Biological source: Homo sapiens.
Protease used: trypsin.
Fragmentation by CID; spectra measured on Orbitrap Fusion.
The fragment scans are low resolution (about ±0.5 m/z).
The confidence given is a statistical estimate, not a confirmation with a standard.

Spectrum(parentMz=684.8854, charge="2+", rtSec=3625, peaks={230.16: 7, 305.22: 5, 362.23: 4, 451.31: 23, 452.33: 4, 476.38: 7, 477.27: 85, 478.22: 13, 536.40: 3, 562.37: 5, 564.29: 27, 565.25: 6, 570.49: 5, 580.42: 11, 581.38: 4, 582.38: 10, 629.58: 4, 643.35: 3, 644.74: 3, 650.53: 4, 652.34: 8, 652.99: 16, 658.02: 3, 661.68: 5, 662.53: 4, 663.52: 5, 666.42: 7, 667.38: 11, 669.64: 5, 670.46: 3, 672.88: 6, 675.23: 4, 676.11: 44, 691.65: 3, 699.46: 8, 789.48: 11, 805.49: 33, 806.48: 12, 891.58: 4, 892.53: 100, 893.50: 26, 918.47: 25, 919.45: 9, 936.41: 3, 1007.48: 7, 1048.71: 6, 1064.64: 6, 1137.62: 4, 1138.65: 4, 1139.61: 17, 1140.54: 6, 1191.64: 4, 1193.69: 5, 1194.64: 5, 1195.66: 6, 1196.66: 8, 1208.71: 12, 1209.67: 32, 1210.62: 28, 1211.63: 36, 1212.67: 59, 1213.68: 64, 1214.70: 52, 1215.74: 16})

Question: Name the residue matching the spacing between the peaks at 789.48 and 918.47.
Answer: Peak-to-peak difference 128.99; matches glutamate (E), residue mass 129.04.

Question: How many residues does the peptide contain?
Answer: The peptide has 7 residues.

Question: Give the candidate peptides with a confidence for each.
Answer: (tmtpro)-GDSPQEK(tmtpro) (prob. 99%)

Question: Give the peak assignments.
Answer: 362.23 (b(1)) | 451.31 (y(1)) | 452.33 (y(1)+i) | 477.27 (b(2)) | 478.22 (b(2)+i) | 536.40 (a(3)) | 562.37 (y(2)-H2O) | 564.29 (b(3)) | 565.25 (b(3)+i) | 580.42 (y(2)) | 581.38 (y(2)+i) | 643.35 (b(4)-H2O) | 676.11 (precursor-H2O(2+)) | 789.48 (b(5)) | 805.49 (y(4)) | 806.48 (y(4)+i) | 892.53 (y(5)) | 893.50 (y(5)+i) | 918.47 (b(6)) | 919.45 (b(6)+i) | 1007.48 (y(6))

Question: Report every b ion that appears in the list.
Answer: b1, b2, b3, b5 and b6.

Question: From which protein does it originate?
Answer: Transcription factor A, mitochondrial (TFAM, Q00059), residues 175 to 181.